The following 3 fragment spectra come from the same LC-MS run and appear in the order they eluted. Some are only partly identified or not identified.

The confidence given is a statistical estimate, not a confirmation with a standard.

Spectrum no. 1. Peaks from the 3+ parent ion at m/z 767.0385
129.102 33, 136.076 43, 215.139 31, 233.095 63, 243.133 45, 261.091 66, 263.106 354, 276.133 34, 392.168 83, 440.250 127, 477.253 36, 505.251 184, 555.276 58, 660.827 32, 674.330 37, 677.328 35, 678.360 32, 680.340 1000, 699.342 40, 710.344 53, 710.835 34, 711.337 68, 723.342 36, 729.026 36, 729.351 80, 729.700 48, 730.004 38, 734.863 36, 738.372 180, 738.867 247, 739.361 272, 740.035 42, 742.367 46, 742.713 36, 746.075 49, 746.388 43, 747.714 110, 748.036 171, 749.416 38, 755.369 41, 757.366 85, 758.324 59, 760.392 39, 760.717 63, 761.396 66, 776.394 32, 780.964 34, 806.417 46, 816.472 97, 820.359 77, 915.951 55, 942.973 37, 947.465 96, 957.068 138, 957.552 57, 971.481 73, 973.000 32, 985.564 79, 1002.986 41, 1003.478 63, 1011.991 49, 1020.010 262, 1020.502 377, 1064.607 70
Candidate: MEPGGSENAAALWISEGGRGPGR (prob. 60%)
Peak labels:
129.102 33 "?", 136.076 43 "?", 215.139 31 "?", 233.095 63 "a2+", 243.133 45 "?", 261.091 66 "b2+", 263.106 354 "?", 276.133 34 "?", 392.168 83 "?", 440.250 127 "?", 477.253 36 "?", 505.251 184 "?", 555.276 58 "?", 660.827 32 "?", 674.330 37 "?", 677.328 35 "?", 678.360 32 "y13++", 680.340 1000 "y21+++", 699.342 40 "?", 710.344 53 "?", 710.835 34 "?", 711.337 68 "?", 723.342 36 "?", 729.026 36 "?", 729.351 80 "?", 729.700 48 "?", 730.004 38 "?", 734.863 36 "?", 738.372 180 "?", 738.867 247 "?", 739.361 272 "?", 740.035 42 "?", 742.367 46 "?", 742.713 36 "?", 746.075 49 "?", 746.388 43 "?", 747.714 110 "?", 748.036 171 "?", 749.416 38 "?", 755.369 41 "?", 757.366 85 "?", 758.324 59 "?", 760.392 39 "?", 760.717 63 "?", 761.396 66 "?", 776.394 32 "?", 780.964 34 "?", 806.417 46 "y16++", 816.472 97 "?", 820.359 77 "?", 915.951 55 "?", 942.973 37 "y19++", 947.465 96 "?", 957.068 138 "?", 957.552 57 "?", 971.481 73 "y20++", 973.000 32 "?", 985.564 79 "?", 1002.986 41 "?", 1003.478 63 "?", 1011.991 49 "?", 1020.010 262 "y21++", 1020.502 377 "?", 1064.607 70 "?"

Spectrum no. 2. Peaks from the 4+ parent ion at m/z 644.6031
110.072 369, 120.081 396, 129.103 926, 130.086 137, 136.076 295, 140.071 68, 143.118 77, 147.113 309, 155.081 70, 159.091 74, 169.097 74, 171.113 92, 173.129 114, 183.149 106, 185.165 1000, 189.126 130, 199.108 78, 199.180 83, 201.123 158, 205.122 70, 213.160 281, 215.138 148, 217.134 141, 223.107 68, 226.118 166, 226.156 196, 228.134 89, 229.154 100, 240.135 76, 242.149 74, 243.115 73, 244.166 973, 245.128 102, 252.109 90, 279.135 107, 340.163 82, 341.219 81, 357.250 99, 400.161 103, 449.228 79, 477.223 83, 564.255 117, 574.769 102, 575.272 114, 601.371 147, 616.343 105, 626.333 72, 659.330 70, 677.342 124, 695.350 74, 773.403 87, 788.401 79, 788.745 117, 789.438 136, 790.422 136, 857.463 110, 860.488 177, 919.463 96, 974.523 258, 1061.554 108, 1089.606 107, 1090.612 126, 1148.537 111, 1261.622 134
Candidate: IVPQNHSLLENDLKNATSPFLPK (prob. 90%)
Monoisotopic mass: 2574.3806 Da
Peak labels:
110.072 369 "immonium H", 120.081 396 "immonium F", 129.103 926 "y1-H2O+", 130.086 137 "y1-NH3+", 136.076 295 "?", 140.071 68 "?", 143.118 77 "?", 147.113 309 "y1+", 155.081 70 "?", 159.091 74 "?", 169.097 74 "?", 171.113 92 "?", 173.129 114 "internal-SL-CO", 183.149 106 "?", 185.165 1000 "a2+", 189.126 130 "?", 199.108 78 "?", 199.180 83 "?", 201.123 158 "internal-SL", 205.122 70 "?", 213.160 281 "b2+", 215.138 148 "?", 217.134 141 "internal-PF-CO", 223.107 68 "?", 226.118 166 "internal-PQ", 226.156 196 "y2-H2O+", 228.134 89 "?", 229.154 100 "?", 240.135 76 "?", 242.149 74 "?", 243.115 73 "?", 244.166 973 "y2+", 245.128 102 "internal-PF", 252.109 90 "internal-NH", 279.135 107 "?", 340.163 82 "internal-PQN", 341.219 81 "?", 357.250 99 "y3+", 400.161 103 "?", 449.228 79 "?", 477.223 83 "internal-PQNH", 564.255 117 "internal-PQNHS", 574.769 102 "?", 575.272 114 "?", 601.371 147 "y5+", 616.343 105 "?", 626.333 72 "?", 659.330 70 "?", 677.342 124 "?", 695.350 74 "?", 773.403 87 "?", 788.401 79 "?", 788.745 117 "?", 789.438 136 "?", 790.422 136 "?", 857.463 110 "?", 860.488 177 "y8+", 919.463 96 "?", 974.523 258 "y9+", 1061.554 108 "?", 1089.606 107 "?", 1090.612 126 "?", 1148.537 111 "?", 1261.622 134 "?"

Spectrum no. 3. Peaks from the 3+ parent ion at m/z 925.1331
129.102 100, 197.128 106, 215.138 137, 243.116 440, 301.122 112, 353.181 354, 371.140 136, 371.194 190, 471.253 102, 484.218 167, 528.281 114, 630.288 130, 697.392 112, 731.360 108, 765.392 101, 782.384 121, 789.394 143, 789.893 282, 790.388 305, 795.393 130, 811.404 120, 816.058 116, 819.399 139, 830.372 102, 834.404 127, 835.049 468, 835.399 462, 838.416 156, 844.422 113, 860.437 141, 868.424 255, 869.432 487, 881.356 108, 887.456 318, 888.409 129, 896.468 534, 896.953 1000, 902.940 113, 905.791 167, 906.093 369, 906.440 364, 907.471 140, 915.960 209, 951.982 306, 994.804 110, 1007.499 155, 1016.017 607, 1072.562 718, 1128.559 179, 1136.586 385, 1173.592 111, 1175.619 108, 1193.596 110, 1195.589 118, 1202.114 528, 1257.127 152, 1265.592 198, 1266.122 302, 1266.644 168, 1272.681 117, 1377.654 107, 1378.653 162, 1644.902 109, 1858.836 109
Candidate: EIQMQLQEESVWVGSQLQDLREK (prob. 90%)
Monoisotopic mass: 2772.3752 Da
Peak labels:
129.102 100 "y1-H2O+", 197.128 106 "?", 215.138 137 "a2+", 243.116 440 "?", 301.122 112 "?", 353.181 354 "b3-H2O+", 371.140 136 "?", 371.194 190 "b3+", 471.253 102 "?", 484.218 167 "b4-H2O+", 528.281 114 "?", 630.288 130 "b5+", 697.392 112 "?", 731.360 108 "?", 765.392 101 "?", 782.384 121 "?", 789.394 143 "?", 789.893 282 "?", 790.388 305 "?", 795.393 130 "?", 811.404 120 "?", 816.058 116 "?", 819.399 139 "?", 830.372 102 "?", 834.404 127 "?", 835.049 468 "?", 835.399 462 "?", 838.416 156 "?", 844.422 113 "y21+++", 860.437 141 "?", 868.424 255 "?", 869.432 487 "?", 881.356 108 "?", 887.456 318 "y15++", 888.409 129 "?", 896.468 534 "?", 896.953 1000 "?", 902.940 113 "?", 905.791 167 "?", 906.093 369 "?", 906.440 364 "?", 907.471 140 "?", 915.960 209 "?", 951.982 306 "y16++", 994.804 110 "?", 1007.499 155 "y17-NH3++", 1016.017 607 "y17++", 1072.562 718 "y18++", 1128.559 179 "?", 1136.586 385 "y19++", 1173.592 111 "?", 1175.619 108 "?", 1193.596 110 "y20-NH3++", 1195.589 118 "?", 1202.114 528 "y20++", 1257.127 152 "y21-H2O++", 1265.592 198 "?", 1266.122 302 "y21++", 1266.644 168 "?", 1272.681 117 "y11+", 1377.654 107 "?", 1378.653 162 "?", 1644.902 109 "y14+", 1858.836 109 "?"

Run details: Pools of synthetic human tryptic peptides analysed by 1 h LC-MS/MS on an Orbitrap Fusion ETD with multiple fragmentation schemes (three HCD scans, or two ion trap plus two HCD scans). Sample conditions: run type: standard. Dissociation method: HCD. The peptides are synthetic standards.